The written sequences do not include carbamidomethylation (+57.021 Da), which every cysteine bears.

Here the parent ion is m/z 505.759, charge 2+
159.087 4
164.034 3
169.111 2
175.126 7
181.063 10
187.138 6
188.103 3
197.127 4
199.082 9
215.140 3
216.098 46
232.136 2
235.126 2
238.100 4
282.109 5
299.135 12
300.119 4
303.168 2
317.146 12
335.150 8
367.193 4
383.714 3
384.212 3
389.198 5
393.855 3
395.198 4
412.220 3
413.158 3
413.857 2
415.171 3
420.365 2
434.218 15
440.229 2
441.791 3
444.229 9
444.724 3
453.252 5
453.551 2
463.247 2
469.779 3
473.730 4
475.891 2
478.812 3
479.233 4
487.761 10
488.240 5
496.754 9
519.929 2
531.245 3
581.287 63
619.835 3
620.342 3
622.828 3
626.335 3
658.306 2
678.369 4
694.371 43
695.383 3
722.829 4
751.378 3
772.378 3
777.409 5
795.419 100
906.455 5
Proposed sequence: SQTLFVCR
ID confidence: very strong, 99%
Alternatives: none close
Modified residues: only the fixed ones; Chemical formula: C43H71N13O13S; Bond coverage: 5 of 7; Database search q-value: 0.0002
Matched peaks:
159.087 4 unassigned
164.034 3 unassigned
169.111 2 unassigned
175.126 7 unassigned
181.063 10 unassigned
187.138 6 unassigned
188.103 3 a2
197.127 4 int. TL-H2O
199.082 9 unassigned
215.140 3 int. TL
216.098 46 b2
232.136 2 unassigned
235.126 2 unassigned
238.100 4 unassigned
282.109 5 unassigned
299.135 12 b3-H2O
300.119 4 b3-NH3
303.168 2 unassigned
317.146 12 b3
335.150 8 y2
367.193 4 unassigned
383.714 3 unassigned
384.212 3 unassigned
389.198 5 unassigned
393.855 3 unassigned
395.198 4 unassigned
412.220 3 b4-H2O
413.158 3 unassigned
413.857 2 unassigned
415.171 3 unassigned
420.365 2 unassigned
434.218 15 y3
440.229 2 unassigned
441.791 3 unassigned
444.229 9 unassigned
444.724 3 unassigned
453.252 5 unassigned
453.551 2 unassigned
463.247 2 unassigned
469.779 3 unassigned
473.730 4 unassigned
475.891 2 unassigned
478.812 3 unassigned
479.233 4 unassigned
487.761 10 unassigned
488.240 5 unassigned
496.754 9 precursor-H2O++
519.929 2 unassigned
531.245 3 unassigned
581.287 63 y4
619.835 3 unassigned
620.342 3 unassigned
622.828 3 unassigned
626.335 3 unassigned
658.306 2 unassigned
678.369 4 unassigned
694.371 43 y5
695.383 3 unassigned
722.829 4 unassigned
751.378 3 unassigned
772.378 3 unassigned
777.409 5 y6-H2O
795.419 100 y6
906.455 5 y7-NH3

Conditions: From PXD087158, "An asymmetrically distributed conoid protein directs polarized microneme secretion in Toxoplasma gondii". Sample origin: Toxoplasma gondii ME49. Sample conditions: extract: streptavidin enrichment of biotinylated proteins, in-gel tryptic digest. The proteins had been digested by trypsin.